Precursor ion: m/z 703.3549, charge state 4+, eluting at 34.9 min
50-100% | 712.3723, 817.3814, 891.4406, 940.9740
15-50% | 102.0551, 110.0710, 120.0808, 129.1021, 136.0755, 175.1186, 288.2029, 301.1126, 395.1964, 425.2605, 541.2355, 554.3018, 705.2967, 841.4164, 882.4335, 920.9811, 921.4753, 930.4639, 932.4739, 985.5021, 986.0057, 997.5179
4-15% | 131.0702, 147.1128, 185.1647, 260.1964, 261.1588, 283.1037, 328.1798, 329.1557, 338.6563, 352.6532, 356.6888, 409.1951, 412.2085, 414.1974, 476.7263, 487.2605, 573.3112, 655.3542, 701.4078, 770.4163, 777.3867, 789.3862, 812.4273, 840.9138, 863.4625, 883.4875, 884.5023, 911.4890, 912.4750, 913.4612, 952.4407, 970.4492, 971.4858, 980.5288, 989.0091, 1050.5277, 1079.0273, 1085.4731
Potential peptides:
#1 N(+0.98)GRPDYIIVTQRPLTDEEGTEHLR | 99%
Modifications: deamidation on N1
Monoisotopic mass: 2809.3995 Da
Mass error: -3.2 ppm
Explained intensity: 72%
Protein's organism: Homo sapiens
Annotation:
immonium E	102.0551
immonium H	110.0710
immonium Y	136.0755
y1+	175.1186
y2+	288.2029
y5++	328.1798
b3+	329.1557
b6++	352.6532
y6++	356.6888
b7++	409.1951
y7-H2O++	412.2085
y3+	425.2605
y8-H2O++	476.7263
b5+	541.2355
y4+	554.3018
y5+	655.3542
y6+	712.3723
a7+	789.3862
b7+	817.3814
y14++	840.9138
y7+	841.4164
b15++	863.4625
y15-H2O++	882.4335
y15++	891.4406
b16++	920.9811
b16++ M+1	921.4753
b8+	930.4639
y16++	940.9740
y8-H2O+	952.4407
y8+	970.4492
b17++	985.5021
b17++ M+1	986.0057
y17-NH3++	989.0091
y17++	997.5179
y9+	1085.4731

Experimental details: The sample was taken from Homo sapiens. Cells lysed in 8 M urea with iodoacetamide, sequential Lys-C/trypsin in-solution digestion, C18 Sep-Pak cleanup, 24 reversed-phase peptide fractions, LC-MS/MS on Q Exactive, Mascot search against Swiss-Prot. Fragmentation mode: HCD.